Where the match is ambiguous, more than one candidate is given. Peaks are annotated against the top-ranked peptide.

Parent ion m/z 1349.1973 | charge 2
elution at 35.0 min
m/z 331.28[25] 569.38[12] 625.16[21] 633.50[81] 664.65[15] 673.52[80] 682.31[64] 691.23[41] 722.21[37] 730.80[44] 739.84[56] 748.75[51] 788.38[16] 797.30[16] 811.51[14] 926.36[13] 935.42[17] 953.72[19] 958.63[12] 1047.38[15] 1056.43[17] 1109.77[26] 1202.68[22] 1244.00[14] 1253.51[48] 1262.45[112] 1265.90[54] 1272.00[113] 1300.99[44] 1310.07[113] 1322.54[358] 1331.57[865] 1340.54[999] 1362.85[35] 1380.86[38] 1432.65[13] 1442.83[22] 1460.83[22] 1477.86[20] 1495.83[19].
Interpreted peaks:
mz,ion
1340.54,prec-H2O 2+
1262.45,b(23) 2+
1265.90,y(11)
748.75,y(13) 2+
691.23,y(12) 2+
1380.86,y(12)
1362.85,y(12)-H2O
1109.77,y(10)
331.28,y(3)
1202.68,b(11)
1477.86,y(13)-H2O
953.72,y(9)
811.51,b(8)
1432.65,b(13)
569.38,b(6)
Suggested sequence: SAPLAEIEFEDDDRRLVLAPEGVR
Assignment confidence: 0.90
Not ruled out: none
Modified residues: none
Calculated monoisotopic mass: 2696.3770 Da
Error: +1.1 ppm
Share of listed intensity explained: 41%
Bonds covered: 9 of 23
Measured neutral mass: 2696.380 Da
Residues the ladder does not order: S1-E6, I7-E8, F9-D11, L16-E21, G22-V23

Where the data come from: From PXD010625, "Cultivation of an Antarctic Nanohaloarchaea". Recorded for this sample: run type: fraction series; organism: Candidatus Nanohaloarchaeum antarcticus with Halorubrum lacusprofundi (enrichment co-culture); material: cells (whole cell protein extract); extract: SDS-PAGE gel slice, in-gel trypsin digest; fraction: gel slice below 52 kDa. enzyme=trypsin. Instrument of acquisition: Orbitrap Fusion Lumos. Expect fragment mass errors of up to 0.5 m/z.